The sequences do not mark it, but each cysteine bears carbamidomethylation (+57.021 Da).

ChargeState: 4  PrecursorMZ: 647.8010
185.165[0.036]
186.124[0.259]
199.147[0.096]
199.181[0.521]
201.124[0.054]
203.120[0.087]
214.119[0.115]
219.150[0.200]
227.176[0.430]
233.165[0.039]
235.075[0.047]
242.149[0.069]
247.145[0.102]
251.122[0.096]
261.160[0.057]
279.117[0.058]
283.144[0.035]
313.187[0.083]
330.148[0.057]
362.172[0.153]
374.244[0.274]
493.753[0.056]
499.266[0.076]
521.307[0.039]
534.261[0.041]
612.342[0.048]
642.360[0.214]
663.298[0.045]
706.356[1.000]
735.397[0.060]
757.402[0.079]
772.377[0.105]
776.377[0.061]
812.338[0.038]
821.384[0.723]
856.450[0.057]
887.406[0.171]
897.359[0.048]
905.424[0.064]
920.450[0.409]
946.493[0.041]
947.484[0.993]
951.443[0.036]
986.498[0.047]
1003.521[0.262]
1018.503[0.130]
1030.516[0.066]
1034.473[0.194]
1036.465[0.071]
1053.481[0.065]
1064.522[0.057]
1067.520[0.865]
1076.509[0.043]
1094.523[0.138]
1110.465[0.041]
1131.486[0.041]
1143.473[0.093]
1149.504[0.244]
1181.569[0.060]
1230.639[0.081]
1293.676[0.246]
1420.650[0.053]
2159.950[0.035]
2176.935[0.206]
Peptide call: VVNVSSCGHDLGTIDFDCINTHK
How sure: 90%
Modifications: only the fixed ones | Intensity explained: 13% | Bond coverage: 10 of 22 | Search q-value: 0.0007 | Source protein: Dehydrogenase/reductase (SDR family) member 13-like 1 (dhrs13l1, Q6P001) | Precursor neutral mass: 2587.175 Da | Residues whose order the peaks leave open: S5-L11, G12-I14, N20-K23
Fragment assignments:
mz,ion
199.15,b2
313.19,b3
499.27,y4
612.34,y5
772.38,y6
887.41,y7
1034.47,y8
1036.47,b19-18^2
1131.49,y9-18
1149.50,y9
1420.65,y12
2176.94,y19

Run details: This one is from Danio rerio. Homogenized mandible tissue protein (200 µg) digested by FASP with LysC and trypsin, C18 desalted; nanoUPLC 180 min reversed-phase gradient on Q Exactive HF, positive ESI, Top15 data-dependent HCD. Recorded for this sample: material: regenerating mandible tissue. The sample was digested using trypsin. The data come from Q Exactive HF. Processing: isotope clusters collapsed and converted to charge 1; other peaks left as measured.